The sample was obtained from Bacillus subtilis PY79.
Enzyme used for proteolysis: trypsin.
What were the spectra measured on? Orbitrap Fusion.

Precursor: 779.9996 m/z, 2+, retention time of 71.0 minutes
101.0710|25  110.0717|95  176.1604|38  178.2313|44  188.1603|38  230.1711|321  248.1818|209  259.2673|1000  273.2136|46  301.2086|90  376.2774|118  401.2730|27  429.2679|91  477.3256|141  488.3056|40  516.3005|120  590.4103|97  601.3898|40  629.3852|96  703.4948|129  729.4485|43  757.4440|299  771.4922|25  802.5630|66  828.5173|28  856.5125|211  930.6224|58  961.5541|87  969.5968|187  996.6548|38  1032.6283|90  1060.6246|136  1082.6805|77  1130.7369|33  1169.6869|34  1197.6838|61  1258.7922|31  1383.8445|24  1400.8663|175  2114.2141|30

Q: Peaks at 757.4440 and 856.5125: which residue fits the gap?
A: Between the peaks lies a gap of 99.0685, matching valine (V), for which the residue mass is 99.0684.

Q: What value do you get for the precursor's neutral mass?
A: Applying (m/z − 1.00728) × 2 yields 1557.985 Da.

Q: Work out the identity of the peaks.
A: [(376.2774, "y(1) +K(+229.16)"), (477.3256, "y(2) +T"), (590.4103, "y(3) +I"), (703.4948, "y(4) +L"), (802.5630, "y(5) +V"), (930.6224, "y(6) +Q"), (1130.7369, "y(8) +SL"), (1258.7922, "y(9) +Q"), (301.2086, "b(1) +(+229.16)-A"), (429.2679, "b(2) +Q"), (516.3005, "b(3) +S"), (629.3852, "b(4) +L"), (757.4440, "b(5) +Q"), (856.5125, "b(6) +V"), (969.5968, "b(7) +L"), (1082.6805, "b(8) +I"), (273.2136, "a(1)"), (401.2730, "a(2)"), (488.3056, "a(3)"), (601.3898, "a(4)"), (729.4485, "a(5)"), (828.5173, "a(6)"), (771.4922, "parent-NH3²⁺"), (101.0710, "Q immonium"), (230.1711, "whole tag")]

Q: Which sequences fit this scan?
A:
1. (+229.16)-AQSLQVLITK(+229.16) [99%]